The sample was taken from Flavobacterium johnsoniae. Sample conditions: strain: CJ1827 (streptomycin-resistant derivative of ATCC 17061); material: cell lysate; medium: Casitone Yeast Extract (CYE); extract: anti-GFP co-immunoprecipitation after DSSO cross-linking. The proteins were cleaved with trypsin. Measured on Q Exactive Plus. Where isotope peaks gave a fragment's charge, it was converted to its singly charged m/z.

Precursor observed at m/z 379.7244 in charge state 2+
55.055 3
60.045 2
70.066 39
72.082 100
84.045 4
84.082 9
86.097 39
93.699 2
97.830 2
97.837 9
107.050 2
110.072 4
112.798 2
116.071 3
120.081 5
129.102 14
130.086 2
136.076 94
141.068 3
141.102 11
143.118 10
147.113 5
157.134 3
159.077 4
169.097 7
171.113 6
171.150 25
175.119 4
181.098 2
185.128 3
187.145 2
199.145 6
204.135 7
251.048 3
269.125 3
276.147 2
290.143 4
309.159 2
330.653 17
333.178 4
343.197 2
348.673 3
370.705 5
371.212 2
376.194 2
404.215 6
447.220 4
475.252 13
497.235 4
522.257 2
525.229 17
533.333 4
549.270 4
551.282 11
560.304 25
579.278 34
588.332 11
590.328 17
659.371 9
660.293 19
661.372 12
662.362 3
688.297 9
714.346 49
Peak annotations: 147.113 = y1+ | 333.178 = y2+ | 404.215 = y3+ | 475.252 = y4+ | 588.332 = y5+ | 659.371 = y6+ | 171.113 = b2+ | 129.102 = y1-H2O+ | 130.086 = y1-NH3+ | 143.118 = a2+ | 371.212 = prec-NH3++ | 72.082 = imm. V | 84.082 = imm. K-NH3 | 86.097 = imm. L/I
Leading candidate: VAIAAE[+57.0215]K
Chance of being right: 70%
Alternative assignments: none close
Observed mass: 757.434 Da